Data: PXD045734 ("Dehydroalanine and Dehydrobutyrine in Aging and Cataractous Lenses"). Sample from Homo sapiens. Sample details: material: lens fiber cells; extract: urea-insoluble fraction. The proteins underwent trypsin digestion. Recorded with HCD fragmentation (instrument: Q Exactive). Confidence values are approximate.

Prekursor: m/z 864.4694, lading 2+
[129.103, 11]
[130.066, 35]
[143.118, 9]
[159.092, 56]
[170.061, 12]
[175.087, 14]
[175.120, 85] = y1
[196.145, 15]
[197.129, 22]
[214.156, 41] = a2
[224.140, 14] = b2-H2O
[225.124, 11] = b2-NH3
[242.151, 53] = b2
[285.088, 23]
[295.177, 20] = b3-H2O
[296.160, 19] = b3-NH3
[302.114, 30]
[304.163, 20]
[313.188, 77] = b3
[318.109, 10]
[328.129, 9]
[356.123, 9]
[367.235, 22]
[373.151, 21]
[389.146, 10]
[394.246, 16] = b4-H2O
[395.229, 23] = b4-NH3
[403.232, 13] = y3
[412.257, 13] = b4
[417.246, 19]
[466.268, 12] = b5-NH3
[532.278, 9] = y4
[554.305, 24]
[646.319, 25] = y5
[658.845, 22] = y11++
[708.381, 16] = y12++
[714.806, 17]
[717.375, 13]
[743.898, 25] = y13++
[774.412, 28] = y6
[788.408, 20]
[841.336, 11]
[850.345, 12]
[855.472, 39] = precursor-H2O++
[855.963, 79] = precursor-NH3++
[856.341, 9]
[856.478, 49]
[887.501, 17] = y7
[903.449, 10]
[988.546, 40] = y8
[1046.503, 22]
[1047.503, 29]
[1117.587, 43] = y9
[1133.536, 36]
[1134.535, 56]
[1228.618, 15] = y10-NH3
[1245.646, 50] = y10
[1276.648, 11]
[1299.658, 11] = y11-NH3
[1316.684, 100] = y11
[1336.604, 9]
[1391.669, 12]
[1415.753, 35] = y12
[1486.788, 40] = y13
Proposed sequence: QLAVAQQ(+0.98)TLKNELDR
Confidence: 99%
Mods: deamidation on Q7
Elemental formula: C73H126N22O26
Error: +1.7 ppm
Cleavages seen: 12 of 14
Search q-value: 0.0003
Observed mass: 1726.924 Da